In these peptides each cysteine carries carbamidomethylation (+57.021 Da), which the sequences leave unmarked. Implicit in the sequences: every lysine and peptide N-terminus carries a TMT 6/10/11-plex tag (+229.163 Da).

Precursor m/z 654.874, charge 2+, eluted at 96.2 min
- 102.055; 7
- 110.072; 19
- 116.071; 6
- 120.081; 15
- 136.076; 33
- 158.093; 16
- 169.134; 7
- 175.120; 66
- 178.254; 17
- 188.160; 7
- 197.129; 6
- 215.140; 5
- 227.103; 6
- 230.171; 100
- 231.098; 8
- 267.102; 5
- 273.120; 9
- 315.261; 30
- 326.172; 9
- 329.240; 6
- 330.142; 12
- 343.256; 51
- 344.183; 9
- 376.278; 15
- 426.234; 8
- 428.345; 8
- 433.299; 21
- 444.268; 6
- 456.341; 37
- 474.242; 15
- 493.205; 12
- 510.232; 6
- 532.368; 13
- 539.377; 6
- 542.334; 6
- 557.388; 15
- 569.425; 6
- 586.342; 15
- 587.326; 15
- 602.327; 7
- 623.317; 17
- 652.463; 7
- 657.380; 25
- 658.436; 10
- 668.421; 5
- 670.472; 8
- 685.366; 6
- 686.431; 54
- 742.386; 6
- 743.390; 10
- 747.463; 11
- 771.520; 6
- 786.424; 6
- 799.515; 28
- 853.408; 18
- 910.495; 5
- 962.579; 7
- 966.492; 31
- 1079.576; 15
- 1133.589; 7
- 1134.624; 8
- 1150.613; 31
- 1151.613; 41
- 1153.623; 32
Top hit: LLTQ[+0.9840]LYGDR
Match confidence: medium
Alternatives: LITQ[+0.9840]LYGDR [very low]
The I/L forms fit the peaks equally well.
Observed mass: 1307.733 Da
Matched peaks for the first candidate:
175.12  y_1+
510.23  y_4+
623.32  y_5+
853.41  y_7+
966.49  y_8+
343.26  b_1+
456.34  b_2+
557.39  b_3+
686.43  b_4+
799.52  b_5+
962.58  b_6+
1134.62  b_8+
158.09  y_1-NH3+
273.12  y_2-NH3+
330.14  y_3-NH3+
493.21  y_4-NH3+
539.38  b_3-H2O+
668.42  b_4-H2O+
315.26  a_1+
428.35  a_2+
658.44  a_4+
771.52  a_5+
197.13  internal LT-H2O
215.14  internal LT
231.10  internal TQ[+0.9840]
326.17  internal LTQ[+0.9840]-H2O
344.18  internal LTQ[+0.9840]
136.08  immonium Y
230.17  whole tag

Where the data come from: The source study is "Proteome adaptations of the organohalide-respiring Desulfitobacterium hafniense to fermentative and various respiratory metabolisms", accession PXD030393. Taxon: Desulfitobacterium hafniense DCB-2. The sample: strain: DCB-2; material: cells; extract: OFF-Gel peptide fraction; fraction: 01. Peptides were generated by digestion with trypsin. Instrument: Orbitrap Fusion Lumos (fragmentation by HCD).